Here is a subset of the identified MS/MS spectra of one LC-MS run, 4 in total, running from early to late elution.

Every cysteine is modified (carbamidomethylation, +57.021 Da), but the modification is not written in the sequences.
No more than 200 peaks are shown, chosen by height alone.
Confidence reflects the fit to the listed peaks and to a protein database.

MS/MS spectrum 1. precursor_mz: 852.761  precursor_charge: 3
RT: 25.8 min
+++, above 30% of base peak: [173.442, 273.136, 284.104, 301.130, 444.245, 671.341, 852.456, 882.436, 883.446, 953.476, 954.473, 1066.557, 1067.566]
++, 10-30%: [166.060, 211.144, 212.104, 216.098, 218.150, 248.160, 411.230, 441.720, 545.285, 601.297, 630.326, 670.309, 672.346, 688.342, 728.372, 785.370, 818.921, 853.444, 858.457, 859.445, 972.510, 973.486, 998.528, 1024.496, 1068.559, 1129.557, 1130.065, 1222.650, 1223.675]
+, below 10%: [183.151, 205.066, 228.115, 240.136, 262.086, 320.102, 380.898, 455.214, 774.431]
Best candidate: ISEKETGLNTGGM[Oxidation]GVIAPNPYYTK, 90%
Calculated mass: 2555.2578 Da
Protein's organism: Fusobacterium nucleatum
Assignments: int(GM[Oxidation]) (205.066) | int(PN) (212.104) | int(NT) (216.098) | y2 (248.160) | int(GGM[Oxidation]) (262.086) | y3 (411.230) | y7 2+ (441.720) | y5 (671.341) | y5 13C (672.346) | b6 (688.342) | y6 (785.370) | b8 (858.457) | y7 (882.436) | y7 13C (883.446) | y8 (953.476) | y8 13C (954.473) | b9 (972.510) | y9 (1066.557) | y9 13C (1067.566) | y11 (1222.650)

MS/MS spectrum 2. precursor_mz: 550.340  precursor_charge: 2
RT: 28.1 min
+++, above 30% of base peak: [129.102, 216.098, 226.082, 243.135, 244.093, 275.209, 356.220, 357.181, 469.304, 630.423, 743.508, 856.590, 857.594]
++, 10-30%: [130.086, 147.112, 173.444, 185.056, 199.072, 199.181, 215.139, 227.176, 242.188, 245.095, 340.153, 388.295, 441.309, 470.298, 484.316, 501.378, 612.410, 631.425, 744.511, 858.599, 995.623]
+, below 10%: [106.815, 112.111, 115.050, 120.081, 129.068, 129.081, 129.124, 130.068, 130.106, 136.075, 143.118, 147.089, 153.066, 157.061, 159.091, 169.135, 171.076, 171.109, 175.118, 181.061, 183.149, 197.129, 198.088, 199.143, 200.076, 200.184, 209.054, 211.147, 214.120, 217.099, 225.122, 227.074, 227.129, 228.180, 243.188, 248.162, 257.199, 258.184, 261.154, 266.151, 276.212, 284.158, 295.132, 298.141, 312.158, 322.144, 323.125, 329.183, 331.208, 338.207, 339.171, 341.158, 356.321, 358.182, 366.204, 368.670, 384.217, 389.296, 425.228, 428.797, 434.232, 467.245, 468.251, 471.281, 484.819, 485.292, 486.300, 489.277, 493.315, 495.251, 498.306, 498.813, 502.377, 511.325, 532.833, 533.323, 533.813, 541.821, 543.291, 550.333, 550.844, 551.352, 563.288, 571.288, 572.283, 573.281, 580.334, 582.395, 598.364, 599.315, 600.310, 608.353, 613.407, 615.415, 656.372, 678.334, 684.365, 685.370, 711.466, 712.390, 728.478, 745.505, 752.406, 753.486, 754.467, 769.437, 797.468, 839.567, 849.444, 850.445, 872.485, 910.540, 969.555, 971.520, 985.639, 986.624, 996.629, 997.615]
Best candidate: NELIELIKK, 99%
Calculated mass: 1098.6649 Da
Protein's organism: Fusobacterium nucleatum
Assignments: y1-H2O (129.102) | y1-NH3 (130.086) | y1 (147.112) | int(LI-CO) (199.181) | int(LI-CO) 13C (200.184) | int(EL-CO) (215.139) | a2 (216.098) | b2-H2O (226.082) | int(LI) (227.176) | int(LI) 13C (228.180) | int(IK) (242.188) | int(EL) (243.135) | b2 (244.093) | b2 13C (245.095) | y2-H2O (257.199) | y2-NH3 (258.184) | y2 (275.209) | y2 13C (276.212) | a3 (329.183) | int(ELI-H2O) (338.207) | b3-H2O (339.171) | b3-NH3 (340.153) | b3-NH3 13C (341.158) | int(ELI) (356.220) | b3 (357.181) | b3 13C (358.182) | y3 (388.295) | y3 13C (389.296) | y7 2+ (428.797) | int(LIEL) (469.304) | y8-H2O 2+ (484.316) | y8-H2O 2+ 13C (484.819) | y8 2+ (493.315) | y4 (501.378) | y4 13C (502.377) | prec-NH3 2+ (541.821) | b5 (599.315) | y5-H2O (612.410) | y5 (630.423) | y5 13C (631.425) | b6 (712.390) | y6 (743.508) | y6 13C (744.511) | y7-NH3 (839.567) | y7 (856.590) | y7 13C (857.594) | y7 13C2 (858.599) | y8 (985.639)

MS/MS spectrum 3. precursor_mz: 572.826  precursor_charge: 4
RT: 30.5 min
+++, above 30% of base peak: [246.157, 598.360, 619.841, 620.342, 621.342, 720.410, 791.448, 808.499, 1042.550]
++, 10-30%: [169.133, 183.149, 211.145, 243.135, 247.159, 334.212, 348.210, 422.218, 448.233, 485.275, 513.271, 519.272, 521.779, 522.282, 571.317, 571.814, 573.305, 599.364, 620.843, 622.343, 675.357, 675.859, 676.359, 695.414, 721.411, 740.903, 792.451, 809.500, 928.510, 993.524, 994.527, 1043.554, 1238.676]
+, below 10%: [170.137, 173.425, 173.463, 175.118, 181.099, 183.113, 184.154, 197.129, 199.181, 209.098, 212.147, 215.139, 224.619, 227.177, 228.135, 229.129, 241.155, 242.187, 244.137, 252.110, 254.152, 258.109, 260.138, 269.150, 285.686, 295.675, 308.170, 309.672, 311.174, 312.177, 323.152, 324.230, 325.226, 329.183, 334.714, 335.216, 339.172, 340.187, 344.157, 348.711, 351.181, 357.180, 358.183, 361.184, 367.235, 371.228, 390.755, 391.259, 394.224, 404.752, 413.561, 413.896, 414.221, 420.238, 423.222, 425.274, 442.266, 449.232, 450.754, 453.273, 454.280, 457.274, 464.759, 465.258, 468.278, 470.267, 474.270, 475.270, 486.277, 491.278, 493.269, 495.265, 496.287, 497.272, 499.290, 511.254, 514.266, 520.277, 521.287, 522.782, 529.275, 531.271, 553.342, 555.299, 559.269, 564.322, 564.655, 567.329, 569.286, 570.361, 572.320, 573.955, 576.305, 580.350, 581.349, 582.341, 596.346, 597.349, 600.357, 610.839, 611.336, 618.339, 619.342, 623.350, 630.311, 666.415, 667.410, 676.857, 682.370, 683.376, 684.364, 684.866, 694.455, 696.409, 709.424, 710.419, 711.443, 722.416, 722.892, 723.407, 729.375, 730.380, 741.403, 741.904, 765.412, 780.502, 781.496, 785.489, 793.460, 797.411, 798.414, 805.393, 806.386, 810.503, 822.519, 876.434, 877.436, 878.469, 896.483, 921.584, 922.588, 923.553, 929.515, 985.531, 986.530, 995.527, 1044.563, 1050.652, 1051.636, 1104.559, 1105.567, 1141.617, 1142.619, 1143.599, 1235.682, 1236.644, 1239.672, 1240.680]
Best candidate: LKEAGVPILEPVGGHAVFLDAR, 99%
Calculated mass: 2287.2689 Da
Protein's organism: Fusobacterium nucleatum
Assignments: int(VP-CO) (169.133) | int(VP-CO) 13C (170.137) | y1 (175.118) | y3 2+ (181.099) | int(PI-CO) (183.149) | int(PI-CO) 13C (184.154) | int(VP) (197.129) | int(IL-CO) (199.181) | int(PI) (211.145) | int(PI) 13C (212.147) | int(LE-CO) (215.139) | int(IL) (227.177) | int(AGV) (228.135) | y2-NH3 (229.129) | b2 (242.187) | int(LE) (243.135) | int(LE) 13C (244.137) | y2 (246.157) | y2 13C (247.159) | int(GGH) (252.110) | int(GVP) (254.152) | int(EAG) (258.109) | y5 2+ (311.174) | int(PIL) (324.230) | y9 3+ (329.183) | int(LEP) (340.187) | y3-NH3 (344.157) | b7 2+ (348.210) | b7 2+ 13C (348.711) | int(VGGH) (351.181) | int(EAGV) (357.180) | int(EAGV) 13C (358.183) | y3 (361.184) | int(GVPI) (367.235) | b3 (371.228) | b8 2+ (404.752) | y12 3+ (413.561) | y12 3+ 13C (413.896) | b4 (442.266) | int(PVGGH) (448.233) | int(PILE) (453.273) | int(PILE) 13C (454.280) | y8 2+ (464.759) | y8 2+ 13C (465.258) | y4 (474.270) | y4 13C (475.270) | y9 2+ (493.269) | b5 (499.290) | y10-NH3 2+ (513.271) | int(PVGGHA) (519.272) | int(PVGGHA) 13C (520.277) | y10 2+ (521.779) | y10 2+ 13C (522.282) | y10 2+ 13C2 (522.782) | y16 3+ (564.322) | y16 3+ 13C (564.655) | a6 (570.361) | b6-H2O (580.350) | b6 (598.360) | b6 13C (599.364) | y12-H2O 2+ (610.839) | y12-NH3 2+ (611.336) | y12 2+ (619.841) | y12 2+ 13C (620.342) | y12 2+ 13C2 (620.843) | y12 2+ 13C3 (621.342) | y13-H2O 2+ (675.357) | y13-H2O 2+ 13C (675.859) | y13-H2O 2+ 13C2 (676.359) | y13-H2O 2+ 13C3 (676.857) | y13 2+ (684.364) | y13 2+ 13C (684.866) | b7 (695.414) | y6 (720.410) | y6 13C (721.411) | y6 13C2 (722.416) | y14 2+ (740.903) | y14 2+ 13C (741.403) | y14 2+ 13C2 (741.904) | a8 (780.502) | y7 (791.448) | y7 13C (792.451) | y7 13C2 (793.460) | b8 (808.499) | b8 13C (809.500) | b8 13C2 (810.503) | b9 (921.584) | b9 13C (922.588) | y8 (928.510) | y8 13C (929.515) | y9 (985.531) | y9 13C (986.530) | y10 (1042.550) | y10 13C (1043.554) | y10 13C2 (1044.563) | y11 (1141.617) | y11 13C (1142.619) | y12 (1238.676) | y12 13C (1239.672) | y12 13C2 (1240.680)

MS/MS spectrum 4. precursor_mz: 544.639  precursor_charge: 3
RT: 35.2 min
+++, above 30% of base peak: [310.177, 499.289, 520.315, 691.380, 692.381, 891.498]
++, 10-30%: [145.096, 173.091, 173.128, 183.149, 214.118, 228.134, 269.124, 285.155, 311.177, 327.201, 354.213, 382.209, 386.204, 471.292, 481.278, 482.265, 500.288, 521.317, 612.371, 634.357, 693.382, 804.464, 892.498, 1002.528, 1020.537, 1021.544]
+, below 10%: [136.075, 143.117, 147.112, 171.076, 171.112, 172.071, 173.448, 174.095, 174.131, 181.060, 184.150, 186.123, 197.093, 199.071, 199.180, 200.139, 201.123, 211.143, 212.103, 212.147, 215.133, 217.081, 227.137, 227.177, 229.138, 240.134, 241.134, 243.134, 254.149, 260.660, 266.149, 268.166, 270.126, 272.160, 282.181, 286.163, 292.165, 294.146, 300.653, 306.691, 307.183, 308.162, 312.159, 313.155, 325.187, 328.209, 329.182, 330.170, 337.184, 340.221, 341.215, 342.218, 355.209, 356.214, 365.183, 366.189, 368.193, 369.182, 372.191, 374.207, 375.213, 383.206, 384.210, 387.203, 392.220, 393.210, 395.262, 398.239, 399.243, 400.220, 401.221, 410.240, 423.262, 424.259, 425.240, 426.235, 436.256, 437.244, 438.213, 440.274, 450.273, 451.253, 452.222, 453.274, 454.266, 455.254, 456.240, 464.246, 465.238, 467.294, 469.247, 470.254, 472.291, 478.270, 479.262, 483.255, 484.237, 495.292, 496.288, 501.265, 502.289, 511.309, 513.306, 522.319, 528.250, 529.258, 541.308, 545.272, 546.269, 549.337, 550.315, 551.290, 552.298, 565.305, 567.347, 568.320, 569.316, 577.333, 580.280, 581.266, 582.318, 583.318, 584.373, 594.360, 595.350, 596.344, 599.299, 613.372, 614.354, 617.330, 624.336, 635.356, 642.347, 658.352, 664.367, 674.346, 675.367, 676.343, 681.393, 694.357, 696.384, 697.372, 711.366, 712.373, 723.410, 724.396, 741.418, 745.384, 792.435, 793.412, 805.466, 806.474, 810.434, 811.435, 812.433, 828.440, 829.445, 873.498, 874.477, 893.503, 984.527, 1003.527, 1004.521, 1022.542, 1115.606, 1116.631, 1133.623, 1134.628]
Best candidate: TAVNLLESLGNPIYK, 99%
Calculated mass: 1630.8930 Da
Protein's organism: Fusobacterium nucleatum
Assignments: Imm-Y (136.075) | int(AV-CO) (143.117) | a2 (145.096) | y1 (147.112) | int(AV) (171.112) | int(GN) (172.071) | b2 (173.091) | int(SL-CO) (173.128) | b2 13C (174.095) | int(SL-CO) 13C (174.131) | int(PI-CO) (183.149) | int(PI-CO) 13C (184.150) | int(VN-CO) (186.123) | int(ES-H2O) (199.071) | int(LL-CO) (199.180) | int(NL-CO) (200.139) | int(SL) (201.123) | int(PI) (211.143) | int(NP) (212.103) | int(PI) 13C (212.147) | int(VN) (214.118) | int(ES) (217.081) | int(LL) (227.177) | int(NL) (228.134) | int(NL) 13C (229.138) | int(LE) (243.134) | b3-H2O (254.149) | y4 2+ (260.660) | int(GNP) (269.124) | int(GNP) 13C (270.126) | b3 (272.160) | int(AVN) (285.155) | y2-H2O (292.165) | y2 (310.177) | y2 13C (311.177) | int(LES-H2O) (312.159) | int(NPI) (325.187) | int(VNL) (327.201) | int(LES) (330.170) | b4-H2O (368.193) | b4-NH3 (369.182) | int(SLGN) (372.191) | int(PIY) (374.207) | int(PIY) 13C (375.213) | int(LGNP) (382.209) | b4 (386.204) | int(AVNL) (398.239) | int(AVNL) 13C (399.243) | y3 (423.262) | y8-H2O 2+ (437.244) | a5 (471.292) | a5 13C (472.291) | b5-H2O (481.278) | b5-NH3 (482.265) | b5 (499.289) | b5 13C (500.288) | y4 (520.315) | y4 13C (521.317) | y4 13C2 (522.319) | b6-H2O (594.360) | b6-NH3 (595.350) | b6 (612.371) | b6 13C (613.372) | y5-NH3 (617.330) | y5 (634.357) | y5 13C (635.356) | y6-NH3 (674.346) | y6 (691.380) | y6 13C (692.381) | y6 13C2 (693.382) | b7-H2O (723.410) | b7-NH3 (724.396) | b7 (741.418) | y7 (804.464) | y7 13C (805.466) | y7 13C2 (806.474) | b8-H2O (810.434) | b8-H2O 13C (811.435) | b8-H2O 13C2 (812.433) | b8 (828.440) | b8 13C (829.445) | y8-NH3 (874.477) | y8 (891.498) | y8 13C (892.498) | y8 13C2 (893.503) | y9-H2O (1002.528) | y9-H2O 13C (1003.527) | y9 (1020.537) | y9 13C (1021.544) | y9 13C2 (1022.542) | y10-H2O (1115.606) | y10 (1133.623) | y10 13C (1134.628)

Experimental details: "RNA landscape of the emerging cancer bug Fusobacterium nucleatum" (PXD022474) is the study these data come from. The sample material stems from Fusobacterium nucleatum subsp. nucleatum ATCC 23726. Conditions of this sample: strain: ATCC 23726. Protease: trypsin. The peptide ions were fragmented by HCD; the mass spectrometer was Orbitrap Fusion.